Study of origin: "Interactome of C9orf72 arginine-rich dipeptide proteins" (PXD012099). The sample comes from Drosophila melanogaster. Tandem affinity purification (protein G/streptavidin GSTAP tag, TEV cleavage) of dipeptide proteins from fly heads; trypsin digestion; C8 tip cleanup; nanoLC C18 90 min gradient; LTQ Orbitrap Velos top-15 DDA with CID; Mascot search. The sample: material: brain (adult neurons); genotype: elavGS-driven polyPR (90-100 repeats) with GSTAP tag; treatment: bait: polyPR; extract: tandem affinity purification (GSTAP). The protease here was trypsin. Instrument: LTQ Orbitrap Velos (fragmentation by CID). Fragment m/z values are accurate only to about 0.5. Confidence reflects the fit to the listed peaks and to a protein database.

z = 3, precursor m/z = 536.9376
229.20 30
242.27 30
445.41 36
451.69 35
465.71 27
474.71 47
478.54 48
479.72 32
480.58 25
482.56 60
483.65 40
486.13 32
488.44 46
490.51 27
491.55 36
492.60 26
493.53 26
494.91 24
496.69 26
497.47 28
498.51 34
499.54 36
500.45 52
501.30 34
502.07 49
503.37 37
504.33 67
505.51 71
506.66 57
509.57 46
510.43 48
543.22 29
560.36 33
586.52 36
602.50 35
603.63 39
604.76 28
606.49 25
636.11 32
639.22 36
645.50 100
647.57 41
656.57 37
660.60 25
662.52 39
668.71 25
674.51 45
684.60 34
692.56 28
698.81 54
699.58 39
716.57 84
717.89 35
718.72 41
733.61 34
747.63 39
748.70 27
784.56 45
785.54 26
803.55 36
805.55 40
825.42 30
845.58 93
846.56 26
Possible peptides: {"(cam)-RTVELQYEEAASR": "65%", "RTVE(cam)LQYEEAASR": "20%"}
From protein: Paramyosin, long form (Prm, P35415)
Position in protein: 630-642
Peak labels under the best match:
mz,ion
825.42,y7
698.81,y12++
543.22,b4
784.56,b6
603.63,b9++
674.51,b11++
717.89,b12++
465.71,b7-NH3++ or b7-H2O++
785.54,b6 13C